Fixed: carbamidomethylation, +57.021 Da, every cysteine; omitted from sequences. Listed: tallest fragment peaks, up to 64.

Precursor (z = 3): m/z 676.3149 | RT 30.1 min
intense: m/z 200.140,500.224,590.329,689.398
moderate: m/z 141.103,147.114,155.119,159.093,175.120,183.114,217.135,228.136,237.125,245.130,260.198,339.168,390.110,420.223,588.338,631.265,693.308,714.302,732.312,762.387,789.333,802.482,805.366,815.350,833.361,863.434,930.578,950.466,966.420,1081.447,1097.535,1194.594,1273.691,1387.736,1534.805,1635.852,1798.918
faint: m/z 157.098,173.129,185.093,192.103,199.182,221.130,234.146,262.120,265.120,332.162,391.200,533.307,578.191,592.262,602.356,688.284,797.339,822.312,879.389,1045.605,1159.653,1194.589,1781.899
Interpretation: NRNDMTTPFSTCNDILK 0.99
Modifications: only the fixed ones; Chemical formula: C83H135N25O30S2; Monoisotopic mass: 2025.9248 Da; Cleavages seen: 11 of 16; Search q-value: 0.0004; From protein: Mediator of RNA polymerase II transcription subunit 14 (PF3D7_0709300, Q8IBZ6); Residues the ladder does not order: N1-D4, N13-I15
Fragment annotation:
y1: 147.114
y2: 260.198
y5: 602.356
y6: 762.387
y7: 863.434
y8: 950.466
y9: 1097.535
y10: 1194.589
b4: 500.224
b5: 631.265
b6: 732.312
b7: 833.361
b6-18: 714.302
b7-18: 815.350
a7: 805.366
PFS internal: 332.162
CND internal: 390.110

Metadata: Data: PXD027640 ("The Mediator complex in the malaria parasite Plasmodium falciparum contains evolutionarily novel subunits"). The biological material was derived from Plasmodium falciparum 3D7. Recorded for this sample: strain: 3D7; genotype: PfMed31 HA-tagged; treatment: bait: PfMed31-HA. Proteins were digested with trypsin. The data come from Q Exactive.